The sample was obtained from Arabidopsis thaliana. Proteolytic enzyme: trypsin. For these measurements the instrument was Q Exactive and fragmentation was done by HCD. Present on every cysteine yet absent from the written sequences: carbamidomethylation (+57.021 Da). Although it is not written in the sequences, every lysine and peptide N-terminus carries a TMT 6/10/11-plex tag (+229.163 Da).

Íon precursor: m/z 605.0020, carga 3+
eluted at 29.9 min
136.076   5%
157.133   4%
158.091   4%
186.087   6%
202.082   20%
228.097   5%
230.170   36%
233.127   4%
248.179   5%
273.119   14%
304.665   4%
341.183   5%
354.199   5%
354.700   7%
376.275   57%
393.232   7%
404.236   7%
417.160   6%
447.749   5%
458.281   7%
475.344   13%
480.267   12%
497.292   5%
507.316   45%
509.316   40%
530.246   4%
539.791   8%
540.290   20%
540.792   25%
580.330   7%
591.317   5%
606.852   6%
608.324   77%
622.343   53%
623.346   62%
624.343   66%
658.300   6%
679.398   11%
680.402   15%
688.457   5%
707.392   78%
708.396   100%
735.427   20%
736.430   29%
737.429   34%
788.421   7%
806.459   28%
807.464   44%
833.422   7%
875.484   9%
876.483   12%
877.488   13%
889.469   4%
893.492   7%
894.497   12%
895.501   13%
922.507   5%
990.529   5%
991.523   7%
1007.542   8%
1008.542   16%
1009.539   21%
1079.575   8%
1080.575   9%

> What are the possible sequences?
YSQVVSNALDMK
Confidence: confident, 99%

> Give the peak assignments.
{"imm(Y)": 136.08, "intact tag": 230.17, "int. SNA": 273.12, "y1": 376.28, "b1": 393.23, "b2": 480.27, "y2": 507.32, "a3": 580.33, "b3": 608.32, "y3": 622.34, "a4": 679.40, "b4": 707.39, "y4": 735.43, "b5": 806.46, "b6-H2O": 875.48, "b6": 893.49, "b7": 1007.54}

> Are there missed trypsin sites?
Count: 0.

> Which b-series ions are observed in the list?
b1, b2, b3, b4, b5, b6 and b7.

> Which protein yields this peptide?
Small ribosomal subunit protein uS13z/uS13y/uS13x (RPS18A, P34788), residues 95 to 106; it is shared, with other genes numbering 3.